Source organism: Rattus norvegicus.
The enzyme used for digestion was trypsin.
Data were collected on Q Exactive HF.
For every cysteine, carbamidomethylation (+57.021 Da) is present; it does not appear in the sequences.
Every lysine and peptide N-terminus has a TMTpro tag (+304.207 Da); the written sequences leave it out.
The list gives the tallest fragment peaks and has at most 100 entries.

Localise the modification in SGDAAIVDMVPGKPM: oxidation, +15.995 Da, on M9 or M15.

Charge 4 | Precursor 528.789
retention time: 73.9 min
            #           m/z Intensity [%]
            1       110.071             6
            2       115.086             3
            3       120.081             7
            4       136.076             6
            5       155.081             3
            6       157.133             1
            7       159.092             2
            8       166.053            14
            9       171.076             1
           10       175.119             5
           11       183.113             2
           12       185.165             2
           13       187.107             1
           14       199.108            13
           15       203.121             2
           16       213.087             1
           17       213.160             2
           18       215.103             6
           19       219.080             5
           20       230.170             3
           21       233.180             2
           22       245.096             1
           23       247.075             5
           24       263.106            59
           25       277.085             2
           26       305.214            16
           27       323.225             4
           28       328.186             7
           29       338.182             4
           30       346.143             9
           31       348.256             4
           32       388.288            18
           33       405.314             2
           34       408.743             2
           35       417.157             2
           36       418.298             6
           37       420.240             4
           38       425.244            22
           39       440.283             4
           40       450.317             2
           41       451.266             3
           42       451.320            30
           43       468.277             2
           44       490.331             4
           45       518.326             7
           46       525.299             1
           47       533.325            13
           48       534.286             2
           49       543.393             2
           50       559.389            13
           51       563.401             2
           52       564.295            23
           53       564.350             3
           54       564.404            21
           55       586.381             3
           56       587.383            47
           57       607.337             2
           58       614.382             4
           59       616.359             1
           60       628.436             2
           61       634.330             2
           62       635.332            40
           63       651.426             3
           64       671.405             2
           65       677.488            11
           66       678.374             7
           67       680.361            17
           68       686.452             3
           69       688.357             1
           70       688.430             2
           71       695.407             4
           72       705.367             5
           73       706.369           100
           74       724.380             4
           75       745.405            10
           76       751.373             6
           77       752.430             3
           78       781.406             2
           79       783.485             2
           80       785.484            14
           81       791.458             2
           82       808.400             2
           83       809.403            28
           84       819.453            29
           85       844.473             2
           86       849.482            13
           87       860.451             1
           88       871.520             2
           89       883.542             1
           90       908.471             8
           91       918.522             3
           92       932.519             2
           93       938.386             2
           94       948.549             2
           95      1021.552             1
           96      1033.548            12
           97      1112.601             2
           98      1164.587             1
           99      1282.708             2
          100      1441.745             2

The answer is M15, corresponding to SGDAAIVDMVPGKPM[+15.9949]. Evidence: y1 at 166.053, y2 at 263.106 and y5^2 at 425.244. Fits M15. Does not fit M9.

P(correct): 0.99
Explained peaks: y1 at 166.053, y2 at 263.106, y3 at 695.407, y4 at 752.430, y5 at 849.482, y5^2 at 425.244, y6 at 948.549, b3 at 564.295, b4 at 635.332, b5 at 706.369, b6 at 819.453, b7 at 918.522, b8 at 1033.548, b9 at 1164.587, y2-CH4SO at 199.108, y2-H2O at 245.096, y4-CH4SO at 688.430, y5-CH4SO at 785.484, b5-H2O at 688.357, a4 at 607.337, a5 at 678.374, a6 at 791.458, int(PG) at 155.081, int(IV-CO) at 185.165, int(VD-CO) at 187.107, int(IV) at 213.160, int(VD) at 215.103, int(DM-CO) at 219.080, int(DM) at 247.075, int(IVD) at 328.186, int(VDM) at 346.143, int(GK) at 490.331, int(PGK) at 587.383, int(VPGK) at 686.452, intact tag at 305.214